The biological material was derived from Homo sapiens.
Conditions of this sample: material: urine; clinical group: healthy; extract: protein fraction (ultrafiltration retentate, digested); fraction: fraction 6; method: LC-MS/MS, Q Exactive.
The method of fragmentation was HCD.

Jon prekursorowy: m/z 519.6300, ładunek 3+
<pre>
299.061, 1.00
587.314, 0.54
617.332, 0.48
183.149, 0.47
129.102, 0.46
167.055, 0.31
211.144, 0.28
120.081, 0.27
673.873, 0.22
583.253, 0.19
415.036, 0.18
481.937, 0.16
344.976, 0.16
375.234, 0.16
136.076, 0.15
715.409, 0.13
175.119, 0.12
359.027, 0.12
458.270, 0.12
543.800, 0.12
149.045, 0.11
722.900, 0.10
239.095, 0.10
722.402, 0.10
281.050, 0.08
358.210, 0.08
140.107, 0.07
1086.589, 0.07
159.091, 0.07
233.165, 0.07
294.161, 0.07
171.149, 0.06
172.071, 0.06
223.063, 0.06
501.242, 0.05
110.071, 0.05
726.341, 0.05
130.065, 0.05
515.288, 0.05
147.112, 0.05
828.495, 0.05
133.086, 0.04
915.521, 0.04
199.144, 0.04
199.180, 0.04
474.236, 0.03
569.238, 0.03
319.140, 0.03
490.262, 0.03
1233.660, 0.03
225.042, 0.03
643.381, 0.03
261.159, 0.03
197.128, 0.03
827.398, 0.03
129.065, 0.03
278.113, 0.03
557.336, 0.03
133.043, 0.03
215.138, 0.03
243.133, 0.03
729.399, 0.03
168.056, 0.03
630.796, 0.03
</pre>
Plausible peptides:
- IPLFGNSLKPDSLR: 99%
Matched intensity: 50%
Bond coverage: 12 of 13
Organism: Homo sapiens
Neutral mass: 1555.868 Da
Order taken from the database: S12-L13
Ion assignments:
* 120.081 = immonium F
* 172.071 = int(GN)
* 175.119 = y1
* 183.149 = a2
* 211.144 = b2
* 233.165 = int(LF-CO)
* 261.159 = int(LF)
* 294.161 = y5(2+)
* 319.140 = int(FGN)
* 358.210 = y6(2+)
* 375.234 = y3
* 458.270 = y8(2+)
* 481.937 = y13(3+)
* 490.262 = y4
* 515.288 = y9(2+)
* 543.800 = y10(2+)
* 587.314 = y5
* 617.332 = y11(2+)
* 673.873 = y12(2+)
* 715.409 = y6
* 722.402 = y13(2+)
* 722.900 = y13(2+) iso1
* 729.399 = b7
* 828.495 = y7
* 915.521 = y8
* 1086.589 = y10
* 1233.660 = y11